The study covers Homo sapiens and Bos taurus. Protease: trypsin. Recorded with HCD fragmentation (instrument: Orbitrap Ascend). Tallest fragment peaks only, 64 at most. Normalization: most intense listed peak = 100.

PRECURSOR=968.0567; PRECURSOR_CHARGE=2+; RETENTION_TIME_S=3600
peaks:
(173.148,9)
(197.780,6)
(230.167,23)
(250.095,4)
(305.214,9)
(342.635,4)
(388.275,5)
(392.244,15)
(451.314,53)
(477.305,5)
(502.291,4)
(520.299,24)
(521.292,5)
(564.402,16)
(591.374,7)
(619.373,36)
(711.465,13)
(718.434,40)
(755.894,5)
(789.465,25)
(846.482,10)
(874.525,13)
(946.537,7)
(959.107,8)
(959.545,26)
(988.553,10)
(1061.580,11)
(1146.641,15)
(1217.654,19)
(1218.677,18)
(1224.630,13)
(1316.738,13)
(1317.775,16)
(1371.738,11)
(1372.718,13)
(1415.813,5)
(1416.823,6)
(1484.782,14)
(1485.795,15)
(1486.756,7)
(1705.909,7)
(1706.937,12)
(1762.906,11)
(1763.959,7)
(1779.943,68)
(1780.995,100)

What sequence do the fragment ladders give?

Neutral mass 1934.099 Da (precursor m/z 968.0567, 2+).

y series, reading in from the C-terminus, initial value water plus a proton (19.018):
y1 451.314: +432.296 = K(+304.21)
y2 564.402: +113.088 = L/I
y3 711.465: +147.063 = F
y4 874.525: +163.060 = Y
y5 988.553: +114.028 = N
y7 1146.641: +158.088 = a gap that could be A + S, or G + T
y9 1316.738: +170.097 = a gap that could be A + V, or G + L/I
y10 1415.813: +99.075 = V
MH+ minus the last y ion: 519.29 = a gap that could be N + T, or Q + S, after taking off the terminal +304.21

b series from the N-terminal end, starting value H+ (1.007):
b1 392.244: +391.237 = S with the terminal +304.21
b2 520.299: +128.055 = Q
b3 619.373: +99.074 = V
b4 718.434: +99.061 = V
b5 789.465: +71.031 = A
b6 846.482: +57.017 = G
b8 1061.580: +215.098 = a gap that could be N + T, or Q + S
b9 1224.630: +163.050 = Y
b11 1484.782: +260.152 = a gap that could be F + L/I
Interval from the last b ion to the full peptide (MH+ less H2O): 432.31 = K(+304.21)

The complement of y 988.553 lies 101.08 from b 846.482: T

The peptide (tmtpro)-SQVVAGTNYFIK(tmtpro) is the match, with a theoretical mass of 1934.112 Da. The ladders do not distinguish L from I.

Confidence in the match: 99%
Assigned peaks: 451.314 -> y1, 718.434 -> b4, 619.373 -> b3, 959.545 -> precursor-NH3++, 789.465 -> b5, 520.299 -> b2, 1217.654 -> y8, 564.402 -> y2, 1485.795 -> b11 iso1, 1146.641 -> y7, 392.244 -> b1, 1484.782 -> b11, 1316.738 -> y9, 711.465 -> y3, 1224.630 -> b9, 874.525 -> y4, 1371.738 -> b10, 1061.580 -> b8, 846.482 -> b6, 988.553 -> y5, 305.214 -> cleaved tag, 591.374 -> a3, 1416.823 -> y10 iso1, 1415.813 -> y10, 502.291 -> b2-H2O